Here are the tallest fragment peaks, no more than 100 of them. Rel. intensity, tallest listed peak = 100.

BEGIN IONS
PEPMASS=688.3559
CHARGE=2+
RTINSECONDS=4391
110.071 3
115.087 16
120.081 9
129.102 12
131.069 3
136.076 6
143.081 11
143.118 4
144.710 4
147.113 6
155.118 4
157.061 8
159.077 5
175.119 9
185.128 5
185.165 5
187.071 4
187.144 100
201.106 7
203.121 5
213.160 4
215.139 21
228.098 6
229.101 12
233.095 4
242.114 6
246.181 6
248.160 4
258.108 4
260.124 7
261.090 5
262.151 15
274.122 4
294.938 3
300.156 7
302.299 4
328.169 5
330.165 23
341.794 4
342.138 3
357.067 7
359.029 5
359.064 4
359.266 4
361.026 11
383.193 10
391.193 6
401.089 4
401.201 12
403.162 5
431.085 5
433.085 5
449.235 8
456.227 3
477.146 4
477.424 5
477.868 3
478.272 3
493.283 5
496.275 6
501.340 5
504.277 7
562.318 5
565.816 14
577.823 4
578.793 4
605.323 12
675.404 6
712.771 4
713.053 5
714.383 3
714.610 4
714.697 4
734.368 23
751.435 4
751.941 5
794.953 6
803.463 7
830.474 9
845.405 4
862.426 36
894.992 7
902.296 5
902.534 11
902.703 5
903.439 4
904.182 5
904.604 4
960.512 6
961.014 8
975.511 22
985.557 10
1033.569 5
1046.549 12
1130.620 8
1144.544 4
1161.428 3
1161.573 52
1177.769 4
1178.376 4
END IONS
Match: TIDALQETLESR
Assignment confidence: confident
Lower-ranked matches: none
Modified residues: none
Monoisotopic mass: 1374.6991 Da
Precursor mass error: -1.3 ppm
Matched intensity: 48%
Cleavages seen: 10 of 11
Protein's organism: Phaffia rhodozyma
Precursor neutral mass: 1374.697 Da
Residues the ladder does not order: T1-I2
Assignments:
- a2, 187.14
- y10, 1161.57
- y7, 862.43
- y6, 734.37
- b3, 330.17
- y8, 975.51
- b2, 215.14
- y2, 262.15
- b4, 401.20
- y9, 1046.55
- y5, 605.32
- b4-H2O, 383.19
- y1, 175.12
- y4, 504.28
- internal IDA, 300.16
- b5-H2O, 496.28
- y3, 391.19
- internal DA-CO, 159.08
- internal AL, 185.13
- internal QE, 258.11
- y10-NH3, 1144.54
- y7-NH3, 845.41
- internal DA, 187.07

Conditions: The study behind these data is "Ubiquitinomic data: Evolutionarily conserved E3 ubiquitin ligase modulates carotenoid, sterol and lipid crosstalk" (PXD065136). Sample origin: Phaffia rhodozyma. Sample details: strain: CBS 6938; material: cells; time: 12 h culture; extract: K-ε-GG ubiquitin remnant peptide enrichment. Protein cleavage by trypsin. Mass spectrometer Q Exactive HF-X, fragmentation HCD.